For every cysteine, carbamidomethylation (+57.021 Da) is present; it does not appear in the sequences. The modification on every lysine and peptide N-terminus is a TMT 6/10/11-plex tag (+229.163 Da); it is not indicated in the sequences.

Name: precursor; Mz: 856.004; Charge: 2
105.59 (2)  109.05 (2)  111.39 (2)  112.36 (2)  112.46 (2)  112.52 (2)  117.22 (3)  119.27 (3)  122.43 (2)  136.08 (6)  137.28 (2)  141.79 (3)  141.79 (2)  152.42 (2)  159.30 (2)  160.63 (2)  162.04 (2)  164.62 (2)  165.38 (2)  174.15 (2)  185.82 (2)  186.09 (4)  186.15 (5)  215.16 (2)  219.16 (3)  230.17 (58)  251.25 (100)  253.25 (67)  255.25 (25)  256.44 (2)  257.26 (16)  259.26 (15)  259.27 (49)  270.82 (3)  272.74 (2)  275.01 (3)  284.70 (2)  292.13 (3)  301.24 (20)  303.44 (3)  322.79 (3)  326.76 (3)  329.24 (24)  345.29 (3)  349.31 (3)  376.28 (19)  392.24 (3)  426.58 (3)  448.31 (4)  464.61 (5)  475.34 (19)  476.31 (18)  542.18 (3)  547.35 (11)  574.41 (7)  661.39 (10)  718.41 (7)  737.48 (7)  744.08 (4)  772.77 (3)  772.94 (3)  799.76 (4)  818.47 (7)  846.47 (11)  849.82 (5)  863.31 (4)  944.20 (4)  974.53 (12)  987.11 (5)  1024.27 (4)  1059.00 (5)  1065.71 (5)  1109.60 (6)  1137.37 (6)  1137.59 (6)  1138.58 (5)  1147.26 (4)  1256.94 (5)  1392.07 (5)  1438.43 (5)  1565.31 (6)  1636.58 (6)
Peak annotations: 136.08 (Imm-Y), 230.17 (intact tag), 301.24 (a1), 329.24 (b1), 376.28 (y1), 448.31 (a2), 475.34 (y2), 476.31 (b2), 547.35 (b3), 574.41 (y3), 661.39 (b4), 718.41 (b5), 737.48 (y4), 818.47 (a6), 846.47 (b6), 974.53 (b7), 1109.60 (a8), 1137.59 (b8)
Best hit: VFANGQQYVVK
Match probability: 99%
Elemental formula: C74[13C]8H129N17[15N]2O20 | Explained intensity: 35% | Backbone bonds with an ion: 10 of 10 | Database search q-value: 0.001 | Source protein: Uncharacterized protein (MGAL_10B068679, A0A8B6CG35) | Residues: 63-73 | Protein's organism: Mytilus galloprovincialis | Residues whose order the peaks leave open: none

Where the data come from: Organism of origin: Mytilus galloprovincialis. Recorded for this sample: run type: fraction series; material: hemocytes; tmt mix: 5 control and 5 Vibrio splendidus infected pools; fraction: high pH fraction 7. The proteins were cleaved with trypsin. Analysis was carried out on LTQ Orbitrap Elite.